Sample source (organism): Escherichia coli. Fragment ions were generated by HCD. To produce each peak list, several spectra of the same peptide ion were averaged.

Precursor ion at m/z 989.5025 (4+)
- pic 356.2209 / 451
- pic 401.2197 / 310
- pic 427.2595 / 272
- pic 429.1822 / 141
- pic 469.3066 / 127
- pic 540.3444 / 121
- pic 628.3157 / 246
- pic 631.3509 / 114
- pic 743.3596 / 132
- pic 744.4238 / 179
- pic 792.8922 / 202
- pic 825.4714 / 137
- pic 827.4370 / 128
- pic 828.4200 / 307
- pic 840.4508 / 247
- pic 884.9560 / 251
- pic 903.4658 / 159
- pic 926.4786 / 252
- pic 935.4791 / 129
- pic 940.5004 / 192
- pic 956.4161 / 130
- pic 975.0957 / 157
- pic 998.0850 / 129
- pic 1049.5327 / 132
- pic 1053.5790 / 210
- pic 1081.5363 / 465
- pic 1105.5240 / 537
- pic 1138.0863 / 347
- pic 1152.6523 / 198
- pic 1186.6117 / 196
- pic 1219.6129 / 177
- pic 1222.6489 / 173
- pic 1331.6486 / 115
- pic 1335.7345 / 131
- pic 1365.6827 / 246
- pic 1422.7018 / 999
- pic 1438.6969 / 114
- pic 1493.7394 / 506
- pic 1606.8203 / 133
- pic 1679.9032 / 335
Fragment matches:
- 825.4714: y6
- 840.4508: y14++
- 940.5004: y7
- 1049.5327: b9
- 1053.5790: y8
- 1152.6523: y9
- 1679.9032: y14
Top hit: RGVQTNMVYHGN(+0.98)QVALTYEIPMAEVVLDFFDRLK, probability 0.55